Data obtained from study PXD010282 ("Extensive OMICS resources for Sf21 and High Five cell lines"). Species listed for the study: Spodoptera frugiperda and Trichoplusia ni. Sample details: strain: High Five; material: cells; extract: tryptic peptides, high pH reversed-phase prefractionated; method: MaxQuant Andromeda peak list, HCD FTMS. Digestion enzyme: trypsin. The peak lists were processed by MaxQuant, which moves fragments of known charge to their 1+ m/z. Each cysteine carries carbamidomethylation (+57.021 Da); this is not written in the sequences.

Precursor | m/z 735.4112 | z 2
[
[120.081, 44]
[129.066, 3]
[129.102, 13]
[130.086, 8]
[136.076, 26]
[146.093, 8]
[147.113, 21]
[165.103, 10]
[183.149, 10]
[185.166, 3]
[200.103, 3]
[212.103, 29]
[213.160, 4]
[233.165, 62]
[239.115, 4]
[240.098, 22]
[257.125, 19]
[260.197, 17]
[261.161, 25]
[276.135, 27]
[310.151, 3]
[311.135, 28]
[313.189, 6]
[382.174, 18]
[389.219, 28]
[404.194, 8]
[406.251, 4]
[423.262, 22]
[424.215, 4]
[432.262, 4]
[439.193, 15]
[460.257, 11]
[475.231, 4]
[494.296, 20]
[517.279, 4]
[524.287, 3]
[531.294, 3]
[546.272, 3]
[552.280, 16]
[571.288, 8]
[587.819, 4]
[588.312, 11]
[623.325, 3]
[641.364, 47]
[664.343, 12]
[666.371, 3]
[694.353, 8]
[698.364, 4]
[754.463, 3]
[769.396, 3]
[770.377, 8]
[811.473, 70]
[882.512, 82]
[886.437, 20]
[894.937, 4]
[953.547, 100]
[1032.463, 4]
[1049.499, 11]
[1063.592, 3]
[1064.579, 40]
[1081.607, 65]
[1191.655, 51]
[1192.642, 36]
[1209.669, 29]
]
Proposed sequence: LFQQAAGIFAYLK - near certain
Formula: C72H108N16O17
Monoisotopic mass: 1468.8078 Da
Precursor mass error: +0.0 ppm
Intensity explained: 71%
Order not fixed by the main ion series: L1-F2, G7-I8
Peak assignments: 120.08 immonium F, 129.07 internal AG, 129.10 y1-H2O, 130.09 y1-NH3, 136.08 immonium Y, 147.11 y1, 200.10 internal QA, 233.17 a2, 257.13 internal QQ, 260.20 y2, 261.16 b2, 276.14 internal FQ, 313.19 internal AAGI, 389.22 b3, 404.19 internal FQQ, 423.26 y3, 475.23 internal FQQA, 494.30 y4, 517.28 b4, 571.29 b5-NH3, 588.31 b5, 641.36 y5, 698.36 b7-H2O, 811.47 y7, 882.51 y8, 953.55 y9, 1064.58 y10-NH3, 1081.61 y10, 1192.64 y11-NH3, 1209.67 y11